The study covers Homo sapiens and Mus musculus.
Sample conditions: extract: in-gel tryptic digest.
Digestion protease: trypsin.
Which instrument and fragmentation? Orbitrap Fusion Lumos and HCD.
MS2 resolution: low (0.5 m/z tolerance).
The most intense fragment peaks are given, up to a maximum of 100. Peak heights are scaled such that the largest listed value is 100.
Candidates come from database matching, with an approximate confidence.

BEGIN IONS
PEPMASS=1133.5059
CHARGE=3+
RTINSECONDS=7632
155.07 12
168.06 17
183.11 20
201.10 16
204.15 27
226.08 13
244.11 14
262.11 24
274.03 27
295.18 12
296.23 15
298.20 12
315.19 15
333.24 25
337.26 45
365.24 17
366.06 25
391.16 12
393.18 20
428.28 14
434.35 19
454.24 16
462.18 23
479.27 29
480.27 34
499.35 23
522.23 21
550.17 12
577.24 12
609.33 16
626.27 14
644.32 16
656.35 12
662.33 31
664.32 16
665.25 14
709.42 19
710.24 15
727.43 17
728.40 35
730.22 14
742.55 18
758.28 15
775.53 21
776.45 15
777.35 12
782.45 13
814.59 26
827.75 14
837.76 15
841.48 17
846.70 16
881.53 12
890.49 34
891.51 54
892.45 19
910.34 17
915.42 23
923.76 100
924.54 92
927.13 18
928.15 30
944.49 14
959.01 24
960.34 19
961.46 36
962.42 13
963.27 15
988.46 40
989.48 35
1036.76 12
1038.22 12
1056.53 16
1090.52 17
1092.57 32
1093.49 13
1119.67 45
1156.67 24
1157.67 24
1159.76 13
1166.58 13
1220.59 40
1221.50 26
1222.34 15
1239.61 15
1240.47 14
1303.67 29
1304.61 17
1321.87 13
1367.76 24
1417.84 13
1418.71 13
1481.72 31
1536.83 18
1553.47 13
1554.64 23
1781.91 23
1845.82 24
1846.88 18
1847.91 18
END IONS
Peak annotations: 295.18 is b3-H2O, 315.19 is y3-H2O, 333.24 is y3, 428.28 is b4, 480.27 is y4, 499.35 is b5, 609.33 is y5-H2O, 644.32 is b6-H2O, 662.33 is b6, 728.40 is y6, 775.53 is b7, 841.48 is y7, 846.70 is y14^2, 890.49 is b8, 923.76 is y16^2, 959.01 is y17^2, 961.46 is b9, 962.42 is b9 isotope, 988.46 is y8, 1092.57 is b10, 1093.49 is b10 isotope, 1119.67 is y9, 1220.59 is y10, 1239.61 is b11, 1240.47 is b11 isotope, 1303.67 is y23-H2O^2, 1367.76 is y11, 1481.72 is y12, 1845.82 is y16, 1846.88 is y16 isotope
Top candidate: NPTDAYLDAMM(ox)NEAPGPINFTMFLTM(ox)FGEK (prob. 0.75); NPTDAYLDAM(ox)MNEAPGPINFTMFLTM(ox)FGEK (prob. 0.20)
The peaks do not settle the modification site.
Source protein: Myosin regulatory light chain 12B (MYL12B, O14950)